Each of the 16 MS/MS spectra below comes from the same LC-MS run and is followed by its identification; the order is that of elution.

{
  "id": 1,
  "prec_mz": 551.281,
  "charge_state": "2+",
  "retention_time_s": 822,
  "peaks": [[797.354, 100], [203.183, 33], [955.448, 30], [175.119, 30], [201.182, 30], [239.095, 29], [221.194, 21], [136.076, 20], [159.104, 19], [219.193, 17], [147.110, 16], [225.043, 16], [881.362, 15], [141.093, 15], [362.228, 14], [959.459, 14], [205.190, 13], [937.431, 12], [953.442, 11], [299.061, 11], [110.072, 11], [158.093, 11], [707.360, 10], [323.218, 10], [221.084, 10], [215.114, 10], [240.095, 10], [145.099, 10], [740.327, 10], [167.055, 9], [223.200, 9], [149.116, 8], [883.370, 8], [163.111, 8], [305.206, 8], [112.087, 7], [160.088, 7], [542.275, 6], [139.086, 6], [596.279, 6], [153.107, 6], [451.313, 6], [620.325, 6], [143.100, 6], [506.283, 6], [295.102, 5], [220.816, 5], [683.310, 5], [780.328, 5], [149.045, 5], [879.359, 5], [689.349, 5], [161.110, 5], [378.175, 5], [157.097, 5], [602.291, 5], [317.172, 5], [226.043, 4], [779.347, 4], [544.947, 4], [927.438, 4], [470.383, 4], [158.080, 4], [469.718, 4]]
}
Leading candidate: (+304.21)-GGSGGSYGR
Reliability: 99%
Molecular formula: C38[13C]7H72N15[15N]O16
Precursor neutral mass: 1100.547 Da
Ions assigned:
mz,ion
175.119,y1
596.279,y6
683.310,y7
740.327,y8
362.228,b1
506.283,b3
620.325,b5
707.360,b6
927.438,b8
158.093,y1-NH3
215.114,y2-NH3
378.175,y3-NH3
689.349,b6-H2O
542.275,precursor-H2O++
112.087,imm. R-NH3
136.076,imm. Y

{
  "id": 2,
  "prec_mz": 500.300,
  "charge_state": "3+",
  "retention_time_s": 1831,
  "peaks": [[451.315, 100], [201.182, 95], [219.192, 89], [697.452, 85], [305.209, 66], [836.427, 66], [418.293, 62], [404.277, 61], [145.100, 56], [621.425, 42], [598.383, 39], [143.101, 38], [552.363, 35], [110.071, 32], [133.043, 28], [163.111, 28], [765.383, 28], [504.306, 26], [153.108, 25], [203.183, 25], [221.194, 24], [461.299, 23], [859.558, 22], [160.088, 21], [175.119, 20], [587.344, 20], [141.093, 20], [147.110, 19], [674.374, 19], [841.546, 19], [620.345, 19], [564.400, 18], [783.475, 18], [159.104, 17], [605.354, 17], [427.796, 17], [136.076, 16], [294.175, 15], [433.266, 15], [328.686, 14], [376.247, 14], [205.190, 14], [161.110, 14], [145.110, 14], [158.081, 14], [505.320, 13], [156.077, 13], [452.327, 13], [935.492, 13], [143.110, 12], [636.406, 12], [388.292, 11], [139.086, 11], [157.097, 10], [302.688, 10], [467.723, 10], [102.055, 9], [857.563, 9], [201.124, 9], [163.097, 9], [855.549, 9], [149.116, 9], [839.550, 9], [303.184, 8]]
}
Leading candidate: (+304.21)-AGATC(+57.02)IGIK(+304.21)
Reliability: 99%
Molecular formula: C51[13C]14H115N17[15N]2O18S
Precursor neutral mass: 1497.878 Da
Ions assigned:
mz,ion
451.315,y1
564.400,y2
621.425,y3
376.247,b1
433.266,b2
504.306,b3
605.354,b4
765.383,b5
935.492,b7
587.344,b4-H2O
133.043,imm. C(cam)
305.209,intact tag

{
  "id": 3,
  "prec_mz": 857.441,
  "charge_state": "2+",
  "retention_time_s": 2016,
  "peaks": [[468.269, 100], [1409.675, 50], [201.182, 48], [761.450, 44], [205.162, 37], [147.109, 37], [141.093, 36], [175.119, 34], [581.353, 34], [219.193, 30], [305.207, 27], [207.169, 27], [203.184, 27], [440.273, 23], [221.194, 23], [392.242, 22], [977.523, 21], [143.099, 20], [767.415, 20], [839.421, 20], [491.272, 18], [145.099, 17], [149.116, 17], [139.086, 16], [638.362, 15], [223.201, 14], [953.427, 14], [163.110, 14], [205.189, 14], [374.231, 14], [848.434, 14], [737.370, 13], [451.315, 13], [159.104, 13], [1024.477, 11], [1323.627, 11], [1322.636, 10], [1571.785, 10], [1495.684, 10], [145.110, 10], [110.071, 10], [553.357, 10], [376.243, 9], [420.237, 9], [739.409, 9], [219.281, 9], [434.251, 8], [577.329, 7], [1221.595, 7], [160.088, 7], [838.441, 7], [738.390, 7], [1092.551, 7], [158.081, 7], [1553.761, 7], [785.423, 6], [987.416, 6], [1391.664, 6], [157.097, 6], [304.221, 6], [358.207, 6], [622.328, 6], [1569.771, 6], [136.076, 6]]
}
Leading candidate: (+304.21)-STEDTDALTTSLR
Reliability: 99%
Molecular formula: C63[13C]7H120N19[15N]O29
Precursor neutral mass: 1712.867 Da
Ions assigned:
mz,ion
175.119,y1
577.329,y5
761.450,y7
977.523,y9
1092.551,y10
1221.595,y11
1322.636,y12
392.242,b1
622.328,b3
737.370,b4
953.427,b6
1024.477,b7
358.207,y3-NH3
848.434,precursor-H2O++

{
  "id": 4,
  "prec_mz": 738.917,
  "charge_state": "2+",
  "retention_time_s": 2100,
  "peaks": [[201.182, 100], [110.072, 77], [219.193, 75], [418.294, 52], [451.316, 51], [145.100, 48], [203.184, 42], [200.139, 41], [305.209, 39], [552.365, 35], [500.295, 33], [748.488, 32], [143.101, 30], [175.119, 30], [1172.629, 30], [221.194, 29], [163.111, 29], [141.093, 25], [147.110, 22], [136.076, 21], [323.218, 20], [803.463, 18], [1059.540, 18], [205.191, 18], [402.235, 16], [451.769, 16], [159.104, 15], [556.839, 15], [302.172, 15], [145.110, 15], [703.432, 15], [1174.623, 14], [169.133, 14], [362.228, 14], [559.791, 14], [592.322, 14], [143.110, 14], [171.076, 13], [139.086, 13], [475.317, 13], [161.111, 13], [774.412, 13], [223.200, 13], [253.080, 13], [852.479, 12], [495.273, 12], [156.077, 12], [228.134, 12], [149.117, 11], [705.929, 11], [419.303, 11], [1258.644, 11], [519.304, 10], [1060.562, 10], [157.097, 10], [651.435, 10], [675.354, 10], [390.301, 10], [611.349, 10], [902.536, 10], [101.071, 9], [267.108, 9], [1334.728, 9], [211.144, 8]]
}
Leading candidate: (+304.21)-IGLDYC(+57.02)K(+304.21)
Reliability: 90%
Molecular formula: C52[13C]14H109N15[15N]2O18S
Precursor neutral mass: 1475.819 Da
Ions assigned:
mz,ion
451.316,y1
611.349,y2
774.412,y3
1059.540,y6
418.294,b1
475.317,b2
703.432,b4
390.301,a1
136.076,imm. Y

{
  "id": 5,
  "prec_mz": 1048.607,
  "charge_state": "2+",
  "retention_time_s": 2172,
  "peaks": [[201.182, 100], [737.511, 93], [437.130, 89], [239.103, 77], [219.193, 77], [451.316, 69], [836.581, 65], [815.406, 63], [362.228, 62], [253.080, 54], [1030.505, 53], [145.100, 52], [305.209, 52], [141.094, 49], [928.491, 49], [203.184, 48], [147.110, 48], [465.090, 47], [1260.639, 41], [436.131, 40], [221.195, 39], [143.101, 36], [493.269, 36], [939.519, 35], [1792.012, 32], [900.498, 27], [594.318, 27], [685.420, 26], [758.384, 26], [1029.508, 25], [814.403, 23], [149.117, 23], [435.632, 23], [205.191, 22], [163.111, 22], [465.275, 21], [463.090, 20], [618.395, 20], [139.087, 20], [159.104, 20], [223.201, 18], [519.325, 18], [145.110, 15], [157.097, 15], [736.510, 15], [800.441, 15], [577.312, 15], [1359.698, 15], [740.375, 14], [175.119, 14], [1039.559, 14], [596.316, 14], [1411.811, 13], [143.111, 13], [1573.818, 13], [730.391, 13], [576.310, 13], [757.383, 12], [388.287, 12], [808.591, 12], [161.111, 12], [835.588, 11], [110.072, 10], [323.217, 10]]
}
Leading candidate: (+304.21)-K(+304.21)VPFTDDSFK(+304.21)
Reliability: 99%
Molecular formula: C76[13C]21H154N21[15N]3O26
Precursor neutral mass: 2095.199 Da
Ions assigned:
mz,ion
451.316,y1
685.420,y3
800.441,y4
1260.639,y8
1359.698,y9
737.511,b1
836.581,b2
1411.811,b7
808.591,a2

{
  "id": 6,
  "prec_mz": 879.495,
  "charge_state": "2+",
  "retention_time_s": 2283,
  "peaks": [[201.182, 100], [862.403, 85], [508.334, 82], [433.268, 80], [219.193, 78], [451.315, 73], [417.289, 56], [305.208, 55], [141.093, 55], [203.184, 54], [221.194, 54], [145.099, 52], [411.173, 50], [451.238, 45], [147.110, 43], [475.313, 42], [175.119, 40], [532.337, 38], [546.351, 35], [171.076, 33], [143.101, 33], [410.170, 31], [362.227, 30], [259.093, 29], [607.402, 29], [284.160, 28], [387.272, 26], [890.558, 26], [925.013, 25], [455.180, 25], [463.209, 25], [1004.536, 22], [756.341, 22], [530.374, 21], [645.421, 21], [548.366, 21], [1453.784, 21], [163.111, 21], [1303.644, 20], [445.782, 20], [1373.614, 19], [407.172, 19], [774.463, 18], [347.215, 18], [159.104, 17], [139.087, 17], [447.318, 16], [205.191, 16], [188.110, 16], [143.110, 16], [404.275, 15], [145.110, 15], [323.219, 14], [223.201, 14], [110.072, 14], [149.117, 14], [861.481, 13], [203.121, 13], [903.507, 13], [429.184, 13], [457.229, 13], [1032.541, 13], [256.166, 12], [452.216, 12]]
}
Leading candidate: (+304.21)-QVIEEEFQK(+304.21)
Reliability: 90%
Molecular formula: C65[13C]14H128N18[15N]2O24
Precursor neutral mass: 1756.975 Da
Ions assigned:
mz,ion
451.315,y1
433.268,b1
532.337,b2
645.421,b3
774.463,b4
903.507,b5
1032.541,b6

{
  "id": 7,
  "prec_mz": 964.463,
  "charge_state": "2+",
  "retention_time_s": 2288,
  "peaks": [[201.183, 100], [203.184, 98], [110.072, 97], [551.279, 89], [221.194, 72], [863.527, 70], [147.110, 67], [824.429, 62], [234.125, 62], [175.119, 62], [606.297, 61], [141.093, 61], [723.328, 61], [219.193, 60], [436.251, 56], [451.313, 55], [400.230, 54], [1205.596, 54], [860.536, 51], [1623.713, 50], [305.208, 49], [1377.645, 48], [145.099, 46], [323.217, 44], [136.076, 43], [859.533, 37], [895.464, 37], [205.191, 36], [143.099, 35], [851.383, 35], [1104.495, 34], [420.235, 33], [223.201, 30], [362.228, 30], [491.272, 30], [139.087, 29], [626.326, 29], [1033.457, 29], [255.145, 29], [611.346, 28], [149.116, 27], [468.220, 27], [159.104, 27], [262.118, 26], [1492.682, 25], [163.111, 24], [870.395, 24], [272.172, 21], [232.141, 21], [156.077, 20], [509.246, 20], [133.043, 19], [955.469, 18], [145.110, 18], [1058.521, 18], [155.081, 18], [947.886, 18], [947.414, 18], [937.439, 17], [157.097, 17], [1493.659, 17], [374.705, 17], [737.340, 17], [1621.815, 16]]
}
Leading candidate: (+304.21)-MDGDFYAPTPEGAPR
Reliability: 99%
Molecular formula: C78[13C]7H126N21[15N]O27S
Precursor neutral mass: 1926.911 Da
Ions assigned:
mz,ion
175.119,y1
272.172,y2
400.230,y4
626.326,y6
824.429,y8
895.464,y9
1058.521,y10
1205.596,y11
1377.645,y13
1492.682,y14
436.251,b1
551.279,b2
723.328,b4
870.395,b5
1033.457,b6
1104.495,b7
255.145,y2-NH3
136.076,imm. Y

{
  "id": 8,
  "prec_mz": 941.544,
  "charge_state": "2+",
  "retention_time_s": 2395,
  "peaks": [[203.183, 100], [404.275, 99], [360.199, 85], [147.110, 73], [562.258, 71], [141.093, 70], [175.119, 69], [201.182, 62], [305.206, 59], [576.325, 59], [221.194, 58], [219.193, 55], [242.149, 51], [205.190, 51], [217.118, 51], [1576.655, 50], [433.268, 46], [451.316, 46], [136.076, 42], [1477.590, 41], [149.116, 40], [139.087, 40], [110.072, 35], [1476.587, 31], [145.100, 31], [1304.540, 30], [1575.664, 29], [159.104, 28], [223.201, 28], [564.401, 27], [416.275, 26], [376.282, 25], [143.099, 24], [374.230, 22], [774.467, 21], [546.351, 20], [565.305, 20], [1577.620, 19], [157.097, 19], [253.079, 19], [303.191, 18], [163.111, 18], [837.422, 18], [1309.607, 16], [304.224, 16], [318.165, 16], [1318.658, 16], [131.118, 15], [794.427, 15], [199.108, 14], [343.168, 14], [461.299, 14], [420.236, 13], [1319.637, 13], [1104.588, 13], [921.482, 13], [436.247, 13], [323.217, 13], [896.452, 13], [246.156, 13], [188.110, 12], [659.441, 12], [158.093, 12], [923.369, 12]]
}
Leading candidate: (+304.21)-QLLDSGADVDLK(+304.21)
Reliability: 90%
Molecular formula: C68[13C]14H140N20[15N]2O27
Precursor neutral mass: 1881.073 Da
Ions assigned:
mz,ion
451.316,y1
564.401,y2
433.268,b1
546.351,b2
659.441,b3
774.467,b4
1104.588,b8
1318.658,b10

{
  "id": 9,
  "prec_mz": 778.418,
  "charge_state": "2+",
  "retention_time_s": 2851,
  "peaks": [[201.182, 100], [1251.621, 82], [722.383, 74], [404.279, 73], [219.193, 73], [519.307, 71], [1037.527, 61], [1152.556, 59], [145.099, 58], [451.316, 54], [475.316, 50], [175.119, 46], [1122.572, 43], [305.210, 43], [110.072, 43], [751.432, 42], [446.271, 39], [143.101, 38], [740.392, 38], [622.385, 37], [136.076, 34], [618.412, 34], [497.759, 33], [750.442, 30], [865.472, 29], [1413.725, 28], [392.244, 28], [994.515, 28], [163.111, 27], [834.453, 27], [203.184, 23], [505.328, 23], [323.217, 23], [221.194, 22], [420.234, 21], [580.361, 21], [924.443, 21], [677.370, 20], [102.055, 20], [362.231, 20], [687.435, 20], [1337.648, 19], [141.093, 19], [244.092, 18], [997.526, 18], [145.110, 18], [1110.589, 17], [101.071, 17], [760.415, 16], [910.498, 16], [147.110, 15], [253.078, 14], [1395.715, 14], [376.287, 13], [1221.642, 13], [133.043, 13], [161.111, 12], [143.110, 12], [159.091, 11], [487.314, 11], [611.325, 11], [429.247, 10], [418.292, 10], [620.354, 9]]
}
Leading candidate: (+304.21)-VDLSDFETGLR
Reliability: 99%
Molecular formula: C61[13C]7H110N17[15N]O23
Precursor neutral mass: 1554.821 Da
Ions assigned:
mz,ion
175.119,y1
446.271,y4
722.383,y6
924.443,y8
1037.527,y9
1152.556,y10
404.279,b1
519.307,b2
834.453,b5
429.247,y4-NH3
376.287,a1
102.055,imm. E

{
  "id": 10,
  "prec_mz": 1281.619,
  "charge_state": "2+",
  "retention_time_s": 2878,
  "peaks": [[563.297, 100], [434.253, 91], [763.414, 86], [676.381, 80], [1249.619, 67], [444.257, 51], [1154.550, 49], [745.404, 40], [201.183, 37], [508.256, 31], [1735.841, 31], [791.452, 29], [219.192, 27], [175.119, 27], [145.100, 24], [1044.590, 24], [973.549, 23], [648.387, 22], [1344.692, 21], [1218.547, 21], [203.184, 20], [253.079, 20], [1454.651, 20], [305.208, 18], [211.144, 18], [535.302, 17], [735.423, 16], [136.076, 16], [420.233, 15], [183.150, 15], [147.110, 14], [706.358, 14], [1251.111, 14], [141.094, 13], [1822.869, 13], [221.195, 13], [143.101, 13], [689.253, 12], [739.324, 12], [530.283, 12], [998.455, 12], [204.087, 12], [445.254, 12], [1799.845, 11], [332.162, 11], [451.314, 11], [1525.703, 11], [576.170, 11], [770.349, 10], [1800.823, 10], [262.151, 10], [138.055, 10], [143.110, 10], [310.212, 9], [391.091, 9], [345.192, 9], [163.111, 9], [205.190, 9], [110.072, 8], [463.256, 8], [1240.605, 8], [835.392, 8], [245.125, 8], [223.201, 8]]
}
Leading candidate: (+304.21)-EELSPLAGQDGVYEFDVM(+15.99)SR
Reliability: 99%
Molecular formula: C104[13C]7H172N27[15N]O39S
Precursor neutral mass: 2561.223 Da
Ions assigned:
mz,ion
175.119,y1
262.151,y2
508.256,y4
770.349,y6
1218.547,y10
1799.845,y16
434.253,b1
563.297,b2
676.381,b3
763.414,b4
973.549,b6
1044.590,b7
1344.692,b10
245.125,y2-NH3
444.257,y4-CH4SO
835.392,y7-CH4SO
998.455,y8-CH4SO
1154.550,y10-CH4SO
1454.651,y13-CH4SO
1822.869,y17-CH4SO
745.404,b4-H2O
535.302,a2
648.387,a3
735.423,a4
1249.619,precursor-CH4SO++
183.150,internal PL-CO
211.144,internal PL
136.076,imm. Y

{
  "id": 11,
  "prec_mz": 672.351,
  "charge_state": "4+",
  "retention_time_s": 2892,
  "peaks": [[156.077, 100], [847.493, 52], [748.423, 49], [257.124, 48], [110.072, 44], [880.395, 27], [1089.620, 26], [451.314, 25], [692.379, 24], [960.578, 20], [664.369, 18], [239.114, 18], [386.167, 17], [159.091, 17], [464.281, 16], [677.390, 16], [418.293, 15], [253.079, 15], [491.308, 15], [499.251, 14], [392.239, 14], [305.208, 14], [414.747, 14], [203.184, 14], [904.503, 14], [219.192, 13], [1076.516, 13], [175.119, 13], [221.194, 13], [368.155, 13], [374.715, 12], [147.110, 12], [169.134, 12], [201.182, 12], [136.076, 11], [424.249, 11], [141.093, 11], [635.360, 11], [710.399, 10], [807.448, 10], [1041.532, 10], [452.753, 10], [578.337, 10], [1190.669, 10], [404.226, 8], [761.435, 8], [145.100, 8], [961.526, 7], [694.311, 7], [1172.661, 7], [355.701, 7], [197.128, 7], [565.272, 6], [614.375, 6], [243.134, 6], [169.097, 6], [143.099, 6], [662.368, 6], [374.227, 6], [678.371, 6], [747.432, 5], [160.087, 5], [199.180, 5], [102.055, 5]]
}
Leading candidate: (+304.21)-IATTHVIDNNLNPVWEENFR
Reliability: 99%
Molecular formula: C113[13C]7H184N33[15N]O36
Precursor neutral mass: 2685.375 Da
Ions assigned:
mz,ion
175.119,y1
565.272,y4
694.311,y5
880.395,y6
1076.516,y8
418.293,b1
414.747,b5++
464.281,b6++
578.337,b8++
635.360,b9++
692.379,b10++
102.055,imm. E
110.072,imm. H
159.091,imm. W

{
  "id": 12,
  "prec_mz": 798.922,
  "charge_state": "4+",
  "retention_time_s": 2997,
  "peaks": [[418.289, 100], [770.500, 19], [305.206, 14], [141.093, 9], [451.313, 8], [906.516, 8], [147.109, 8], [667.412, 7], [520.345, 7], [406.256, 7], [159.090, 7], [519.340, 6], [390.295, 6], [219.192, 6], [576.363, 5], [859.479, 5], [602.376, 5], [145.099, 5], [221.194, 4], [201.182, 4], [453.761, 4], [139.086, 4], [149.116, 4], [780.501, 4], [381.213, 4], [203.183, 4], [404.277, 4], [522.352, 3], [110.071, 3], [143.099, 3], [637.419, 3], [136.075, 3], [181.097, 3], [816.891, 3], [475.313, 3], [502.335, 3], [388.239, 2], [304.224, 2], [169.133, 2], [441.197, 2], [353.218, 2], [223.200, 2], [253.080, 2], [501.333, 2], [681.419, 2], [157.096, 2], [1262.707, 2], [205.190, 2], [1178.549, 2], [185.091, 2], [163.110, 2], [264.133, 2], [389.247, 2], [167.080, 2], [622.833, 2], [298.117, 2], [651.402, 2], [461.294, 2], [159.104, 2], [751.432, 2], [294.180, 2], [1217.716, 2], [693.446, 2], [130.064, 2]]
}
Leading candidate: (+304.21)-VATPADWQAGGNC(+57.02)MVLPTIPSAEAK(+304.21)
Reliability: 90%
Molecular formula: C126[13C]14H226N36[15N]2O42S2
Precursor neutral mass: 3191.659 Da
Ions assigned:
mz,ion
451.313,y1
522.352,y2
651.402,y3
906.516,y6
453.761,y6++
1217.716,y9
404.277,b1
475.313,b2
576.363,b3
859.479,b6
159.090,imm. W

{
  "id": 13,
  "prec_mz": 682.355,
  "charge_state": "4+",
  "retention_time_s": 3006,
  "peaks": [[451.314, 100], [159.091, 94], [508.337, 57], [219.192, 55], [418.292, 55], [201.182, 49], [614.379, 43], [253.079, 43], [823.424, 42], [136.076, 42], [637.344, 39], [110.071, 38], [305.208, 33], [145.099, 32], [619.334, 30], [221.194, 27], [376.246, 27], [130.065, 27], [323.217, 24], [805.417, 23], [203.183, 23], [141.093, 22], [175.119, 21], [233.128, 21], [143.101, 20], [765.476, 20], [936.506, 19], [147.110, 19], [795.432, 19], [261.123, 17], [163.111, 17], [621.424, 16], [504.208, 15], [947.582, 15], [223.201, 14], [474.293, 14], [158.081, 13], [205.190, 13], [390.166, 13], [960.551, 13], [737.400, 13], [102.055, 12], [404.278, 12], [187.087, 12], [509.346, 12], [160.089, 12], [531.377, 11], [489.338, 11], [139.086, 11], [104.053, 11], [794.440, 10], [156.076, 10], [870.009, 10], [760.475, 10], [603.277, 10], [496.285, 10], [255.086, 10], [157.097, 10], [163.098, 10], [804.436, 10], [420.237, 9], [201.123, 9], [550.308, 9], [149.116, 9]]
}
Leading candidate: (+304.21)-ASSSWIPYENVEFM(+15.99)GSLGK(+304.21)
Reliability: 99%
Molecular formula: C109[13C]14H188N28[15N]2O37S
Precursor neutral mass: 2725.391 Da
Ions assigned:
mz,ion
451.314,y1
508.337,y2
621.424,y3
765.476,y5
376.246,b1
550.308,b3
637.344,b4
823.424,b5
936.506,b6
619.334,b4-H2O
805.417,b5-H2O
795.432,a5
390.166,internal PYE
504.208,internal PYEN
603.277,internal PYENV
102.055,imm. E
104.053,imm. M
136.076,imm. Y
159.091,imm. W

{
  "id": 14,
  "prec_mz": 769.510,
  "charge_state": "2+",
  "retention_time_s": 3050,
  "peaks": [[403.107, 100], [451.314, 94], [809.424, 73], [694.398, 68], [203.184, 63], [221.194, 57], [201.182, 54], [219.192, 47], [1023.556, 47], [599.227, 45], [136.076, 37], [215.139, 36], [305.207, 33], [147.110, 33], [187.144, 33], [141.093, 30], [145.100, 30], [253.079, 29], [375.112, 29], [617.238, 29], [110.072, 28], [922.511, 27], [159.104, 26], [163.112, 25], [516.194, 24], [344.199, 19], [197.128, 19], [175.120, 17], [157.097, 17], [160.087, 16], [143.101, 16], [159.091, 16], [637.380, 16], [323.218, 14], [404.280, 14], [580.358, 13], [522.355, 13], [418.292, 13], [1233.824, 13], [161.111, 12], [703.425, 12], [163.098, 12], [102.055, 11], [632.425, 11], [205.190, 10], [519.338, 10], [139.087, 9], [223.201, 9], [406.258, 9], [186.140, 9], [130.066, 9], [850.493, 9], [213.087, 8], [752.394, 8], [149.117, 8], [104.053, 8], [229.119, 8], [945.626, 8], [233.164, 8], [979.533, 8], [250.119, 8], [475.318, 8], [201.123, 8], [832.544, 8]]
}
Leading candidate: (+304.21)-TLLTVLAAK(+304.21)
Reliability: 90%
Molecular formula: C57[13C]14H128N16[15N]2O18
Precursor neutral mass: 1537.005 Da
Ions assigned:
mz,ion
451.314,y1
522.355,y2
406.258,b1
519.338,b2
632.425,b3
832.544,b5
945.626,b6

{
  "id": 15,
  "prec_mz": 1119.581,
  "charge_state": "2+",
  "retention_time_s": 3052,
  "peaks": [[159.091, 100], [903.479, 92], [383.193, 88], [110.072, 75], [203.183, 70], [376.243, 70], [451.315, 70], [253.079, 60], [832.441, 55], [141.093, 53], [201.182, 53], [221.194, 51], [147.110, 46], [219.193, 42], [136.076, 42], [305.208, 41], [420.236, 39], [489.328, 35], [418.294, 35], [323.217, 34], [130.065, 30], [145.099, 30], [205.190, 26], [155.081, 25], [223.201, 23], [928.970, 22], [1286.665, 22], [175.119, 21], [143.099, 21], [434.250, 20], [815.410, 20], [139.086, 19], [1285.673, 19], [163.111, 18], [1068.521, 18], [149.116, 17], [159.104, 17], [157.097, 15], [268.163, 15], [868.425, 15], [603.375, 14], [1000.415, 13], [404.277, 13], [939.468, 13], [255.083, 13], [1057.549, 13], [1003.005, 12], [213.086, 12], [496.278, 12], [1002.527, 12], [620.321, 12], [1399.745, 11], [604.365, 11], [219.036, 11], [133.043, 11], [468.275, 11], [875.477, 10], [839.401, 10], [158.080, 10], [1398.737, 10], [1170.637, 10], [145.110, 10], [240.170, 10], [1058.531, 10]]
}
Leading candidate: (+304.21)-DAETFAEWGVDYVK(+304.21)
Reliability: 90%
Molecular formula: C89[13C]14H152N22[15N]2O31
Precursor neutral mass: 2237.147 Da
Ions assigned:
mz,ion
451.315,y1
1170.637,y7
420.236,b1
620.321,b3
868.425,b5
939.468,b6
1068.521,b7
136.076,imm. Y
159.091,imm. W
305.208,intact tag

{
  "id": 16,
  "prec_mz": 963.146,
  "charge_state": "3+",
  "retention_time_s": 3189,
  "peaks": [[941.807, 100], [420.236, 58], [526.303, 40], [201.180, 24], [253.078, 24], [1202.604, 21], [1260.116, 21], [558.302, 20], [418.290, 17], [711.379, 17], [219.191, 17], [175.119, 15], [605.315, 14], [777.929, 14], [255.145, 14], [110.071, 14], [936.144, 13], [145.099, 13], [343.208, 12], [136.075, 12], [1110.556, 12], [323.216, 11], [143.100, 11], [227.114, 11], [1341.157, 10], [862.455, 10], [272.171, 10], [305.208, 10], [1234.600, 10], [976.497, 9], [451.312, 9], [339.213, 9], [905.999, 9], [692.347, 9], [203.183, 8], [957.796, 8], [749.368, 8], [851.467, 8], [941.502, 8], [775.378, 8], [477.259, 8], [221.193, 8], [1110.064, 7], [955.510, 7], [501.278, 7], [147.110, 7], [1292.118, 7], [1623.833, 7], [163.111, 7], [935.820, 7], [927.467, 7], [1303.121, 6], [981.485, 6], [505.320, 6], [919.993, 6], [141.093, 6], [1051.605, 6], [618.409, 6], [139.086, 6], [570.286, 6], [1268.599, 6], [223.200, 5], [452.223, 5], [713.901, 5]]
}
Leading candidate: (+304.21)-DGQSGINYEEFLDALRPSM(+15.99)TAPR
Reliability: 99%
Molecular formula: C117[13C]7H195N34[15N]O42S
Precursor neutral mass: 2886.416 Da
Ions assigned:
mz,ion
175.119,y1
272.171,y2
343.208,y3
775.378,y7
558.302,y10++
1234.600,y22++
420.236,b1
477.259,b2
605.315,b3
692.347,b4
749.368,b5
862.455,b6
976.497,b7
1268.599,b9
255.145,y2-NH3
711.379,y7-CH4SO
526.303,y10-CH4SO++
941.807,precursor-CH4SO+++
136.075,imm. Y

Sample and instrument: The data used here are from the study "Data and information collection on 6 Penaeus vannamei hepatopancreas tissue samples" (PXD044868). The sample was sourced from Penaeus vannamei. Sample conditions: material: hepatopancreas; treatment: white spot syndrome virus infection; time: 12 h post infection. Proteins were proteolysed with trypsin. Data acquired on Q Exactive HF.